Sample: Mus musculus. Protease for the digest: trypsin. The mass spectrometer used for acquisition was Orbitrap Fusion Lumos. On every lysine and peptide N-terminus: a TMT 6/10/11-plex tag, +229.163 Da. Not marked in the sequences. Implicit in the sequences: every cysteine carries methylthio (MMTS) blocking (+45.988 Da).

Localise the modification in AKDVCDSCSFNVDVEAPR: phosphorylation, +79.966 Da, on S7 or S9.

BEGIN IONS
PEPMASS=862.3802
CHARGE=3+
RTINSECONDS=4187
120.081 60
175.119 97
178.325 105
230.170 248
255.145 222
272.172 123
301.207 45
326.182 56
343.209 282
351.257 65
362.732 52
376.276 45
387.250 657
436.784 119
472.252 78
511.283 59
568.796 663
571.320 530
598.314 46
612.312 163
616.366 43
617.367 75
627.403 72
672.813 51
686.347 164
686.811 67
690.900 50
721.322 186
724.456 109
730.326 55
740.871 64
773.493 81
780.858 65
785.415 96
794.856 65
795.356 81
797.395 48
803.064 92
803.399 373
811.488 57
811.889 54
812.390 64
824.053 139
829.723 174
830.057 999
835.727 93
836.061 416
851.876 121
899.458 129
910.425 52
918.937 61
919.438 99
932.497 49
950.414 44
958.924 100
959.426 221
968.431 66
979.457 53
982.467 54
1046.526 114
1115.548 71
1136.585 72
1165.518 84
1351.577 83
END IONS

b(7)(2+) at 612.312 and b(8)(2+) at 686.811: consistent with S9, not with S7. AKDVCDSCS(ph)FNVDVEAPR, modified at S9.

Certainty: very high
Peak identities: imm(F) at 120.08, y(1) at 175.12, cleaved tag at 230.17, y(2)-17 at 255.15, y(2) at 272.17, b(1) at 301.21, y(3)-17 at 326.18, y(3) at 343.21, b(3)(2+) at 387.25, b(4)(2+) at 436.78, y(4) at 472.25, b(5)(2+) at 511.28, b(6)(2+) at 568.80, y(5) at 571.32, b(7)(2+) at 612.31, y(6) at 686.35, b(8)(2+) at 686.81, b(9)-98(2+) at 721.32, b(3) at 773.49, y(7) at 785.42, b(10)-98(2+) at 794.86, b(10)-98(2+) isotope at 795.36, precursor-98(3+) at 829.72, b(11)-98(2+) at 851.88, y(8) at 899.46, b(13)-98(2+) at 958.92, b(13)-98(2+) isotope at 959.43, y(9) at 1046.53, y(10)-98 at 1115.55, b(6) at 1136.59, y(12)-98 at 1351.58